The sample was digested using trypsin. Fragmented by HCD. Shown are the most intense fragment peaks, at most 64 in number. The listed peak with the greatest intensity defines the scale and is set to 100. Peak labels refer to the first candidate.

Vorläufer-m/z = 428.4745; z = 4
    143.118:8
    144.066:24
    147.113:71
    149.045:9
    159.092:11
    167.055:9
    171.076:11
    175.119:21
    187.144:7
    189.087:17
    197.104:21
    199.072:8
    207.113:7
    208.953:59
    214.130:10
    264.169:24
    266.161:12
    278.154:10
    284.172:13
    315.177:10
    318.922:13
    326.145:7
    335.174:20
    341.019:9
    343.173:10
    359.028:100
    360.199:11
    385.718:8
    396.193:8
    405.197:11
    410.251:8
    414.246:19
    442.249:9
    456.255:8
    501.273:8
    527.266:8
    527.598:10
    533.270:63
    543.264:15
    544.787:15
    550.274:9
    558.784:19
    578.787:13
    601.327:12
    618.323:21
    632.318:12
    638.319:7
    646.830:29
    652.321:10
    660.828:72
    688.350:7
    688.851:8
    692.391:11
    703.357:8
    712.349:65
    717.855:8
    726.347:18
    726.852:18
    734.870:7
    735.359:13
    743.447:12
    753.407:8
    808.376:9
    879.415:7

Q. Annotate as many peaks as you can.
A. 143.118 = a2, 147.113 = y1, 278.154 = y2, 335.174 = y3, 456.255 = b4, 533.270 = y14^3, 543.264 = y9^2, 578.787 = y10^2, 688.851 = b12^2

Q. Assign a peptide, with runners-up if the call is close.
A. IGREVATRMQSFGMK
Confidence: 99%
Runners-up: -

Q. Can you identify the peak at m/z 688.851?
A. m/z 688.851 is b12^2: the first 12 residues (IGREVATRMQSF), charge 2+.

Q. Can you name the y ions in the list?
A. y1, y2, y3, y9, y10 and y14.